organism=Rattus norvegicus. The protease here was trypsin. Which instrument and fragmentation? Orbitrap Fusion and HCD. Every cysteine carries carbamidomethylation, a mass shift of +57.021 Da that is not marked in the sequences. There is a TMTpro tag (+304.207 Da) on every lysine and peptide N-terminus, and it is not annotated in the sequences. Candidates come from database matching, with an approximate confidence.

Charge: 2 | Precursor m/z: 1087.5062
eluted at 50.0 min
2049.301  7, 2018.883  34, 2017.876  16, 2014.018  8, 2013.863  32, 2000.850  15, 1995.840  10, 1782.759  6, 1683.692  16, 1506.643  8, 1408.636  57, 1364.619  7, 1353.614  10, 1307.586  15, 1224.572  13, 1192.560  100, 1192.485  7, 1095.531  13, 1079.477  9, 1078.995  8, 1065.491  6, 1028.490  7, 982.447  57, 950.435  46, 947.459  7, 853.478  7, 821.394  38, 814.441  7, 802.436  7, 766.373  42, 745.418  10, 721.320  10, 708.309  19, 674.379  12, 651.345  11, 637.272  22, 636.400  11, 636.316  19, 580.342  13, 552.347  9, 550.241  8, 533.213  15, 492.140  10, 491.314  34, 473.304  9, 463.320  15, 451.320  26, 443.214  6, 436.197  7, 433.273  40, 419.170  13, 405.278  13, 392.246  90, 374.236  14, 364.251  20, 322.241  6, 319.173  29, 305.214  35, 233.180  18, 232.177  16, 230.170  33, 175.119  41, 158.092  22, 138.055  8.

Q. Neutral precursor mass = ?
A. The calculation (m/z − 1.00728) × 2 returns 2172.998 Da.

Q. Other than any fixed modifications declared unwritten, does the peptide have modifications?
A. No.

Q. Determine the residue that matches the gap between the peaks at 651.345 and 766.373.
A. Difference 115.028, in line with aspartate (D) (residue mass 115.027).

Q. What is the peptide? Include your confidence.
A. {"SVCDTDIEELASNCTR": "99%"}

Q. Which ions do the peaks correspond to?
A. 158.092 y(1)-17, 175.119 y(1), 305.214 intact tag, 364.251 a(1), 392.246 b(1), 419.170 y(3)-17, 436.197 y(3), 443.214 int(EELA), 463.320 a(2), 473.304 b(2)-18, 491.314 b(2), 492.140 int(CDTD), 533.213 y(4)-17, 550.241 y(4), 637.272 y(5), 651.345 b(3), 708.309 y(6), 766.373 b(4), 821.394 y(7), 950.435 y(8), 982.447 b(6), 1078.995 prec-17^2, 1079.477 y(9), 1095.531 b(7), 1192.560 y(10), 1224.572 b(8), 1307.586 y(11), 1353.614 b(9), 1408.636 y(12), 1506.643 y(13)-17, 1683.692 y(14), 1782.759 y(15)

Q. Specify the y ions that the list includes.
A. y1, y3, y4, y5, y6, y7, y8, y9, y10, y11, y12, y14 and y15.

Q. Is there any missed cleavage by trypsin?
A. None were missed.

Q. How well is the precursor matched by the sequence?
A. That is an error of +1.2 ppm, since the calculated m/z is 1087.5049.